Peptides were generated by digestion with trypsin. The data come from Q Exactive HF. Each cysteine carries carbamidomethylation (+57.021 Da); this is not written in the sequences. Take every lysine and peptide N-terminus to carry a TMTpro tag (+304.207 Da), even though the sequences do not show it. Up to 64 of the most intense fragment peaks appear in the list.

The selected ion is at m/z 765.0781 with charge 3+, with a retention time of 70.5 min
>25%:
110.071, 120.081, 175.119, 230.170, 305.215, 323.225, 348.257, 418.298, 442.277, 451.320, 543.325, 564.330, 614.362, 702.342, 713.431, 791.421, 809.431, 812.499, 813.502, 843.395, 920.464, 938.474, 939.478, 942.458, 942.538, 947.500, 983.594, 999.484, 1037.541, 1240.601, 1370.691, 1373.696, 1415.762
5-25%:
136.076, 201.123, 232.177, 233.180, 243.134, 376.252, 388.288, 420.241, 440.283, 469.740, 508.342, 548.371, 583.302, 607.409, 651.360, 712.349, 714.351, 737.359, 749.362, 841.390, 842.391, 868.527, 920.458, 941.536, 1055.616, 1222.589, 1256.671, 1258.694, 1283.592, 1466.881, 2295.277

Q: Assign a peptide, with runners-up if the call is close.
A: ASTSGTEVSDLEVVATPVAR
Confidence: 99%

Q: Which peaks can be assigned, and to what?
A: y1 +R (175.119), y4 +PVA (442.277), y5 +T (543.325), y6 +A (614.362), y7 +V (713.431), y8 +V (812.499), y9 +E (941.536), b1 +A (376.252), b3 +ST (564.330), b4 +S (651.360), b6 +GT (809.431), b7 +E (938.474), b8 +V (1037.541), b6-H2O (791.421), b7-H2O (920.464), a1 (348.257), intact tag (305.215)